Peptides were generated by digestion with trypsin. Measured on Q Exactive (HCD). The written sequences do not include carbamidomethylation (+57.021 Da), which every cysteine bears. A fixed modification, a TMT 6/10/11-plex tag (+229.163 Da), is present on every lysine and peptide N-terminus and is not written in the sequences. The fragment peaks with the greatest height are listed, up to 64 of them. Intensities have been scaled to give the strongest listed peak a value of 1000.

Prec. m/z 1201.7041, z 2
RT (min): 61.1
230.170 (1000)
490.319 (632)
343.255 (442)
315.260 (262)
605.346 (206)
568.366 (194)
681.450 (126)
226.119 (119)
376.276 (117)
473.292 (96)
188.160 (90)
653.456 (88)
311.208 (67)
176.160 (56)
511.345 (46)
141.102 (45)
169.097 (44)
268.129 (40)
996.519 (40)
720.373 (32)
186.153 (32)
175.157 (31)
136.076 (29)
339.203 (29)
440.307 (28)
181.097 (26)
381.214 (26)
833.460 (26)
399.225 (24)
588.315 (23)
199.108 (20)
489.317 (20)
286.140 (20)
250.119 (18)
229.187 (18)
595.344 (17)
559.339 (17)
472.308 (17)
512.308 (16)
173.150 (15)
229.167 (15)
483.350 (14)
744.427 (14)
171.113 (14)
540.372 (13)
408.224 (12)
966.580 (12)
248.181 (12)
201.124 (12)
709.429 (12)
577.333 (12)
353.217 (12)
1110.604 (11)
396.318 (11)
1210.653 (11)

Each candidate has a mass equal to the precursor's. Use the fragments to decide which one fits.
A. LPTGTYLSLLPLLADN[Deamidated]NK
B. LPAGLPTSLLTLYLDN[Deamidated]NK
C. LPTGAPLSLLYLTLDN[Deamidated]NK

Choice B (LPAGLPTSLLTLYLDN[Deamidated]NK). The matched b and y ions number 6 for A, 13 for B and 9 for C.

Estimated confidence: 99%
Ion assignments: immonium Y at 136.076, internal PA-CO at 141.102, internal PA at 169.097, internal GL at 171.113, internal PT-H2O at 181.097, internal PT at 199.108, internal SL at 201.124, internal PAG at 226.119, cleaved tag at 230.170, internal PTS-H2O at 268.129, internal PTS at 286.140, a1 at 315.260, internal PAGL at 339.203, b1 at 343.255, y1 at 376.276, internal LPTS at 399.225, b2 at 440.307, y2-H2O at 472.308, y2-NH3 at 473.292, a3 at 483.350, y2 at 490.319, b3 at 511.345, internal PTSLL at 512.308, a4 at 540.372, b4 at 568.366, y3-NH3 at 588.315, y3 at 605.346, a5 at 653.456, b5 at 681.450, y4 at 720.373, y5 at 833.460, b8 at 966.580, y6 at 996.519, y8 at 1210.653